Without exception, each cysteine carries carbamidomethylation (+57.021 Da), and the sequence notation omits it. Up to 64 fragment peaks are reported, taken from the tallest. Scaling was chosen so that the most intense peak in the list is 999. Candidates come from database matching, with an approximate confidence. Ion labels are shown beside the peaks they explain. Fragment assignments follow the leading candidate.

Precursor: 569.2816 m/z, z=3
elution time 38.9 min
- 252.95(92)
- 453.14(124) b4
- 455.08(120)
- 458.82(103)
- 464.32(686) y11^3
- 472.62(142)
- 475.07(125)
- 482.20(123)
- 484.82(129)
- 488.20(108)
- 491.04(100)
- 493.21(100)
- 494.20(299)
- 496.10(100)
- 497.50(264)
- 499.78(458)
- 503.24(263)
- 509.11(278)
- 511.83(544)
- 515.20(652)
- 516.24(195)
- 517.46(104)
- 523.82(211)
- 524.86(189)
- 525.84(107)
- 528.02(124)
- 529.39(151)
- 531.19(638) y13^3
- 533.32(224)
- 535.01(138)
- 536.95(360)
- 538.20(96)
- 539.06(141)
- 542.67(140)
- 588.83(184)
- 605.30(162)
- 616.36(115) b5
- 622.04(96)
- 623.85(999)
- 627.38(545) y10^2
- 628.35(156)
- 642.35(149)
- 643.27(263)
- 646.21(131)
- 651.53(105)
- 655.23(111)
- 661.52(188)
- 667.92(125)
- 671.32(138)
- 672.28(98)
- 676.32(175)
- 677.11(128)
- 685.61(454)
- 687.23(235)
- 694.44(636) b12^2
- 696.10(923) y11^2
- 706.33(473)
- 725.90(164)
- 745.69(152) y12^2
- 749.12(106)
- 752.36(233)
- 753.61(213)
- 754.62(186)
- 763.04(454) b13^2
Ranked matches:
- DTVHYKRVEGTTHY [99%]
Modifications: none; Intensity explained: 27%; Backbone bonds with an ion: 7 of 13; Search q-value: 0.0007; Protein match: Brefeldin A resistance protein (bfr1, P41820); Residues: 210-223; Protein's organism: Schizosaccharomyces pombe; Observed mass: 1704.823 Da; Residues the ladder does not order: K6-T12

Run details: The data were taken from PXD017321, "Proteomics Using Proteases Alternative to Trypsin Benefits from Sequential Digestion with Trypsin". The analysed material came from Schizosaccharomyces pombe OY26. Experimental condition: strain: oy26; material: whole cell lysate; extract: in-gel digest with AspN. The digest was prepared with Asp-N. Peptides were fragmented with CID and the spectra were recorded on LTQ Orbitrap Elite. MS2 resolution: low (0.5 m/z tolerance).